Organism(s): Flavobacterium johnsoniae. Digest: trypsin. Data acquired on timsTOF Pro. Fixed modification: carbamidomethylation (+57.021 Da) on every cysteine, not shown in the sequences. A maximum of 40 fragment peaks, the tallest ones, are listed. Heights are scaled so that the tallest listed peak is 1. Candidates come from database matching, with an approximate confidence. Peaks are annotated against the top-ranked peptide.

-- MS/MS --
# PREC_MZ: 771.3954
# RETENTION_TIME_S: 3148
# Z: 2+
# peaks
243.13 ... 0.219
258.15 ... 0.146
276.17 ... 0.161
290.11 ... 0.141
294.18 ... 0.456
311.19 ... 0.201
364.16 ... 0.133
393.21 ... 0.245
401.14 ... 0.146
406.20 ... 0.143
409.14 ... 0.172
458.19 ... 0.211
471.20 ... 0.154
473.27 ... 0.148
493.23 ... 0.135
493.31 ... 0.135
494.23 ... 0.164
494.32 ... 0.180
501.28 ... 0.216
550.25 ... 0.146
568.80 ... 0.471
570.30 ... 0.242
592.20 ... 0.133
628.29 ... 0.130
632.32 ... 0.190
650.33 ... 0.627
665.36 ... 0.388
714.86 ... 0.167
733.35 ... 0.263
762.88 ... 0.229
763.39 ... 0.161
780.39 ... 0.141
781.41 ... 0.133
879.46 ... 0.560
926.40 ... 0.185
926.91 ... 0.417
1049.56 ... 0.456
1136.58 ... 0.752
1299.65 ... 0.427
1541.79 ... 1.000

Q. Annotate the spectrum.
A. 294.18 is y2 +FK, 493.31 is y4 +AK, 665.36 is y6 +GD, 780.39 is y7 +D, 879.46 is y8 +V, 1049.56 is y10 +GL, 1136.58 is y11 +S, 568.80 is y11 2+, 1299.65 is y12 +Y, 650.33 is y12 2+, 714.86 is y13 2+ +E, 243.13 is b2 +LE, 406.20 is b3 +Y, 493.23 is b4 +S, 550.25 is b5 +G, 276.17 is y2-H2O, 762.88 is p-NH3 2+, 1541.79 is p, 258.15 is internal SGL

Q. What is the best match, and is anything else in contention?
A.
1. LEYSGLVDGDAKFK [confident, 99%]